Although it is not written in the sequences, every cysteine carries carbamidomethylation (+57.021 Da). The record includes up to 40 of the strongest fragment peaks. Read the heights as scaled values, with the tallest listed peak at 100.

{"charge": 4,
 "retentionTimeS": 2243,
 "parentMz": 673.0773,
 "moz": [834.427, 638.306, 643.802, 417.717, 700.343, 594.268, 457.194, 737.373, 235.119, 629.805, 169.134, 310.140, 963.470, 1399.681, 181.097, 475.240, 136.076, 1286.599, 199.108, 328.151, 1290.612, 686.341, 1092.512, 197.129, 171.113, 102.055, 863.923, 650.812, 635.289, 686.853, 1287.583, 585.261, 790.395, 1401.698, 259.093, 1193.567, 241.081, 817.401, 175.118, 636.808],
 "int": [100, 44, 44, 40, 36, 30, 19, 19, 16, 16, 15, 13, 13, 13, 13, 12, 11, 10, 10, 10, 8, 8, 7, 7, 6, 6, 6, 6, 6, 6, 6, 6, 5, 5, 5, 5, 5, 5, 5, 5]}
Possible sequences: {"PHVKGNSSCYGVLPTEEPVYNWR": 0.99}
PTMs: only the fixed ones
Molecular formula: C120H177N33O36S
Monoisotopic mass: 2688.2755 Da
Precursor mass error: +1.7 ppm
Intensity explained: 91%
Backbone bonds with an ion: 12 of 22
Measured neutral mass: 2688.280 Da
Stretches of unproven order: P1-H2, V3-G11, N21-W22
Fragment assignments:
ion	m/z
imm E	102.055
imm Y	136.076
internal-PV-CO	169.134
internal-PT-CO	171.113
y1	175.118
internal-PT-H2O	181.097
internal-PV	197.129
internal-PT	199.108
b2	235.119
internal-EE-H2O	241.081
internal-EE	259.093
internal-PTE-H2O	310.140
internal-PTE	328.151
y6++	417.717
internal-PTEE	457.194
y3	475.240
b11-H2O++	585.261
b11++	594.268
b12-NH3++	635.289
y10-H2O++	636.808
y4	638.306
b12++	643.802
b13++	700.343
y5	737.373
y6-NH3	817.401
y6	834.427
b16++	863.923
y7	963.470
y8	1092.512
y9	1193.567
b12	1286.599
y10	1290.612
b13	1399.681

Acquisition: The sample: run type: standard. These are HCD spectra. No biological sample was used; the peptides were synthesised.